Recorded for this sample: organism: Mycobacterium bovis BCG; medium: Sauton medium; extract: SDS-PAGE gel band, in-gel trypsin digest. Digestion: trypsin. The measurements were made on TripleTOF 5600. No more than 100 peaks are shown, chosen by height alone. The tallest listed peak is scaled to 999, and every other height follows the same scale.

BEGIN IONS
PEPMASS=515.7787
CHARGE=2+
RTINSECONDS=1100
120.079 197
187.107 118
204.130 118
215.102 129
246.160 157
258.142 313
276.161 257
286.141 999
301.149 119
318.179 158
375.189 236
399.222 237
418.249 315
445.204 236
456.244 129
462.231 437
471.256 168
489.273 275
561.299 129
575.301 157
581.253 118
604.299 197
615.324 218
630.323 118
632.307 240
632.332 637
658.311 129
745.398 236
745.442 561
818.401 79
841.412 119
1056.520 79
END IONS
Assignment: DGLLGISGNGK
Confidence in the match: 99%
Calculated monoisotopic mass: 1029.5455 Da
Error: -2.5 ppm
Share of listed intensity explained: 61%
Backbone bonds with an ion: 7 of 10
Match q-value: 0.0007
Order taken from the database: D1-L3, G10-K11
Labelled peaks: 286.141 b3, 632.332 y7, 745.442 y8, 462.231 y5, 258.142 a3, 399.222 b4, 375.189 y4, 445.204 y5-NH3, 615.324 y7-NH3, 318.179 y3, 575.301 y6, 456.244 b5, 301.149 y3-NH3, 187.107 y2-NH3, 204.130 y2